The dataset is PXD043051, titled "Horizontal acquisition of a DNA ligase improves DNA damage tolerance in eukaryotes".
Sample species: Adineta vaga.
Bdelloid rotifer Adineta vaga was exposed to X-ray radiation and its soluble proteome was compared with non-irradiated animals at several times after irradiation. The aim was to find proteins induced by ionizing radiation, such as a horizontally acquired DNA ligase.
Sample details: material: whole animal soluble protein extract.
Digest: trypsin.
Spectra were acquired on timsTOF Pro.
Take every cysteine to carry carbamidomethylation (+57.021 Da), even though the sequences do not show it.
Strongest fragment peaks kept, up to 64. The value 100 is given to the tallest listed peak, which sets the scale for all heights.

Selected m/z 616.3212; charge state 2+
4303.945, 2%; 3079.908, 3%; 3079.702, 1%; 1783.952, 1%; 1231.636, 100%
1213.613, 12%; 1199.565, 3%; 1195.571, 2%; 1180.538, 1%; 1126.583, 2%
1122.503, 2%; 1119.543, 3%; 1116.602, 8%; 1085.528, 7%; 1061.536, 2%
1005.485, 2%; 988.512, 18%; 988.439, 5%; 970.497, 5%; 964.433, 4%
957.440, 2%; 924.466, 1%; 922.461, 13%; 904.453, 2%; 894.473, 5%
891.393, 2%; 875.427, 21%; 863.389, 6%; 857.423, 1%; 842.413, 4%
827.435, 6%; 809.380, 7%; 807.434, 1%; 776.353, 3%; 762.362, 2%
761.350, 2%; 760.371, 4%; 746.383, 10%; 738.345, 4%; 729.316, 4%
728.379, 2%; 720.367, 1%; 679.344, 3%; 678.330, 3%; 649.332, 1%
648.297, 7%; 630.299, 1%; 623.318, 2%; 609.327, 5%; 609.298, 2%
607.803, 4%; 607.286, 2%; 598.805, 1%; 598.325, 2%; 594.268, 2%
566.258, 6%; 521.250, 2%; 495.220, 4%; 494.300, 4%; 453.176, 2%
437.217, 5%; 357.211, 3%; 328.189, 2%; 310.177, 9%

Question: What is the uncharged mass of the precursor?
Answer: Subtract 1.00728 from the m/z and multiply the result by 2: 1230.628 Da.

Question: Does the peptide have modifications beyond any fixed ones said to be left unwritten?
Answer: No.

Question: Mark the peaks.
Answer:
- 310.177: y2
- 494.300: y4
- 609.327: y5
- 746.383: y6
- 875.427: y7
- 988.512: y8
- 1116.602: y9
- 357.211: b3
- 623.318: b5
- 738.345: b6
- 809.380: b7
- 922.461: b8
- 1085.528: b9
- 728.379: y6-18
- 857.423: y7-18
- 970.497: y8-18
- 904.453: b8-18
- 894.473: a8
- 607.803: parent-17^2+
- 1231.636: parent
- 437.217: int HDAI
- 453.176: int EHDA
- 495.220: int LEHD

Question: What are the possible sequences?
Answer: DKLEHDAIYK
Confidence: 0.99

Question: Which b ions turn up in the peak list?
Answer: b3, b5, b6, b7, b8 and b9.

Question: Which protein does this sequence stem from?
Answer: Hypoxia up-regulated protein 1 (JYZ213_LOCUS16941, A0A814I0F3, Adineta steineri), residues 802 to 811 (not unique: other genes encoding it, 7).

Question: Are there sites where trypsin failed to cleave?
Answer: The chain stayed uncut after K2, which makes 1.